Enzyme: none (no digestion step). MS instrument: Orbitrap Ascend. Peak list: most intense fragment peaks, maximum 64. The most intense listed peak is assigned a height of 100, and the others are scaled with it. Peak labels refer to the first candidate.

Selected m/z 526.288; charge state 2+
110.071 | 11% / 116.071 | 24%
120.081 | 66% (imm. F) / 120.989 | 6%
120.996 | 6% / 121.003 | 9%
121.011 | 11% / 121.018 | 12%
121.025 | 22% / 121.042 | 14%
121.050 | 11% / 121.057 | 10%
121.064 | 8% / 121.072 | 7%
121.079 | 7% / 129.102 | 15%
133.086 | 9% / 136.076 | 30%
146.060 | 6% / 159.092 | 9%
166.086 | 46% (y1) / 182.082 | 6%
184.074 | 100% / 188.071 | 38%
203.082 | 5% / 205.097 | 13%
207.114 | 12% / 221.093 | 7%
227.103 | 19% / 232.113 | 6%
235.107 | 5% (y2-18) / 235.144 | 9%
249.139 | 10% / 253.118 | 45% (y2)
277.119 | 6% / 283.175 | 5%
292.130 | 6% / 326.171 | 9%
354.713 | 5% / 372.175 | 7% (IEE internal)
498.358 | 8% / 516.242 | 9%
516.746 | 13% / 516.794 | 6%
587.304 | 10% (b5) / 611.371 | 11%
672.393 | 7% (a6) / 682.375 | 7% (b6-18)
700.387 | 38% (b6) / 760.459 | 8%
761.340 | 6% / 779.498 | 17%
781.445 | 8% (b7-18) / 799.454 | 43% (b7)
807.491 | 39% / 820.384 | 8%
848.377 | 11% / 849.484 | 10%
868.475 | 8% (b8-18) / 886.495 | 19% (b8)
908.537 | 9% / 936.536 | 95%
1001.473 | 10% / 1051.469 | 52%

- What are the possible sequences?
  {"KSIEEIVSF": "99%"}

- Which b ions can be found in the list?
  b5, b6, b7 and b8.